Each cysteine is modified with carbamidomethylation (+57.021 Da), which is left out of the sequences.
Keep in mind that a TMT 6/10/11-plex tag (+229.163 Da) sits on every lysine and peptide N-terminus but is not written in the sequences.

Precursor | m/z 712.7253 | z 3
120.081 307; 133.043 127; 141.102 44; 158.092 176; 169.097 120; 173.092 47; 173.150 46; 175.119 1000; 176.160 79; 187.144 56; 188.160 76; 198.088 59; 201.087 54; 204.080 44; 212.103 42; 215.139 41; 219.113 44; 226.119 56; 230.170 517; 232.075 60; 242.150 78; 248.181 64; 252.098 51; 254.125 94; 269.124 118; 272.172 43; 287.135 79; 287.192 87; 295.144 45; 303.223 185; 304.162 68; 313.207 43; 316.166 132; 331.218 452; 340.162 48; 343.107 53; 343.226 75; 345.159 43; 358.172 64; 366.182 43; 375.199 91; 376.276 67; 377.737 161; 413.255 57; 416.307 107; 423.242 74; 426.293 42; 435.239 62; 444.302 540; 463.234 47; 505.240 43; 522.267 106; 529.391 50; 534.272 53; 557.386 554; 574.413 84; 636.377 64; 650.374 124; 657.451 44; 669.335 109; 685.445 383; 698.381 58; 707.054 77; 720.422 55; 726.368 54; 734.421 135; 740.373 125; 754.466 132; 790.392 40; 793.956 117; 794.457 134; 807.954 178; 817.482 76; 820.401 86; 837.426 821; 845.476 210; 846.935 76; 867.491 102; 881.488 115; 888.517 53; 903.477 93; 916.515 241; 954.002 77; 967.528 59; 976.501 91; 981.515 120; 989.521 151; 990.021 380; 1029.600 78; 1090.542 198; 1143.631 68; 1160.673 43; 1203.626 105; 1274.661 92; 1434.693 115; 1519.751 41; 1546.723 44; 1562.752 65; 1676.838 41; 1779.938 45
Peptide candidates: {"TILQCALNRPAFFAER": 0.99}
PTMs: only the fixed ones | Formula: C93[13C]4H155N26[15N]O25S | Calculated mass: 2135.1513 Da | Precursor error: +1.3 ppm | Bonds covered: 15 of 15 | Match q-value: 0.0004 | Observed mass: 2135.154 Da | Residues whose order the peaks leave open: none
Matched peaks: immonium F = 120.081; immonium C(cam) = 133.043; internal-PA-CO = 141.102; y1-NH3 = 158.092; internal-PA = 169.097; internal-AE-CO = 173.092; y1 = 175.119; internal-AE = 201.087; internal-CA-CO = 204.080; internal-AF = 219.113; tag ion = 230.170; internal-CA = 232.075; internal-LQ = 242.150; y2-NH3 = 287.135; internal-FF = 295.144; a1 = 303.223; y2 = 304.162; internal-PAF = 316.166; b1 = 331.218; internal-CAL = 345.159; y3-NH3 = 358.172; internal-AFF = 366.182; y3 = 375.199; a2 = 416.307; b2-H2O = 426.293; b2 = 444.302; internal-PAFF = 463.234; y4-NH3 = 505.240; y4 = 522.267; a3 = 529.391; internal-PAFFA = 534.272; b3 = 557.386; b9(2+) = 650.374; a4 = 657.451; y5 = 669.335; b4 = 685.445; precursor-NH3(3+) = 707.054; y12(2+) = 726.368; b11(2+) = 734.421; y6 = 740.373; y13(2+) = 790.392; b12(2+) = 807.954; a5 = 817.482; y7-NH3 = 820.401; y7 = 837.426; b5 = 845.476; y14(2+) = 846.935; b13(2+) = 881.488; a6 = 888.517; y15(2+) = 903.477; b6 = 916.515; y8-NH3 = 976.501; b7 = 1029.600; y9-NH3 = 1090.542; b8 = 1143.631; y10-NH3 = 1203.626; y11-NH3 = 1274.661; y12-NH3 = 1434.693; y13-NH3 = 1562.752

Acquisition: Material from Homo sapiens was analysed. Sample details: material: lung tissue; clinical group: never-smoker lung adenocarcinoma without EGFR or ALK alteration; extract: tryptic peptides, high-pH reversed-phase fraction, global proteome; fraction: 2. Proteolysis: trypsin. The fragmentation method was HCD, and the measurements were made on Q Exactive.